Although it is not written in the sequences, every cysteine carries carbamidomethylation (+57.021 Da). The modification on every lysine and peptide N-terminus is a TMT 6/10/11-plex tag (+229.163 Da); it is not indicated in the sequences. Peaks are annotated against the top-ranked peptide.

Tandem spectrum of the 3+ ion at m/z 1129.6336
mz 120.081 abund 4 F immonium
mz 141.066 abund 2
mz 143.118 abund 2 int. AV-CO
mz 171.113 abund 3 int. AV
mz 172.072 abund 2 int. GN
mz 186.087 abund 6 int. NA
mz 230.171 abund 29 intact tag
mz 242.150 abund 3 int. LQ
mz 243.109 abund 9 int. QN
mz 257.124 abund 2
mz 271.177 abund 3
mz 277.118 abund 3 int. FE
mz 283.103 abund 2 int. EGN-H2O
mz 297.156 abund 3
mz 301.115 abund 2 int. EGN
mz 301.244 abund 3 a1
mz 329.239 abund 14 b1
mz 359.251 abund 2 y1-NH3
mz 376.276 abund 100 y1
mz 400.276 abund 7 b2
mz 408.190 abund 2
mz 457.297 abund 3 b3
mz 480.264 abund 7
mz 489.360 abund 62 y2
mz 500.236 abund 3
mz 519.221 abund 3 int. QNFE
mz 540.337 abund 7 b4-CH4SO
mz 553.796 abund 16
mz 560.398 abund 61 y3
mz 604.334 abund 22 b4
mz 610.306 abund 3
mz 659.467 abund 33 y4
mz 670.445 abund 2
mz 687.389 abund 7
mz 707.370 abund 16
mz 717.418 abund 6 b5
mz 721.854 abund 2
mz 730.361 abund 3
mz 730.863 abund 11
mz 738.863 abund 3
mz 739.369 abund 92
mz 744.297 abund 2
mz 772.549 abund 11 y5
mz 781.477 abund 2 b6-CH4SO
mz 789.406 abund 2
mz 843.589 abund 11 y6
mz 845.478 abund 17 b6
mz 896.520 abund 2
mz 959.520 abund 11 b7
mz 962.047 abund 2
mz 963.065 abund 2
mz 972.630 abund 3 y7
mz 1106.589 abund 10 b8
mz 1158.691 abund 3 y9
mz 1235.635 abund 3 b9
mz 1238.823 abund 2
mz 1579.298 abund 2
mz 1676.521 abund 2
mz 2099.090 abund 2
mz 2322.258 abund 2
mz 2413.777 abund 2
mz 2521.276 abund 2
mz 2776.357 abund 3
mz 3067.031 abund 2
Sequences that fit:
1. VAGM[Oxidation]LQNFEGNAVAAIAGGLVDAEALVALK 99%
Modified residues: oxidation on M4 | Calculated mass: 3385.8685 Da | Mass error: +3.1 ppm | Protein's organism: Mus musculus | Neutral mass: 3385.879 Da | Order not shown by the fragments: G10-V21, D22-A23

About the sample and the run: The material is from Mus musculus. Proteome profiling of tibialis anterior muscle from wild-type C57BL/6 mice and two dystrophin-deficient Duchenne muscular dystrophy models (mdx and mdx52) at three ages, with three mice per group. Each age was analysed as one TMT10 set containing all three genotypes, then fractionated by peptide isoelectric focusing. Proteins were cut into peptides with trypsin. The fragmentation method was HCD, and the measurements were made on Q Exactive.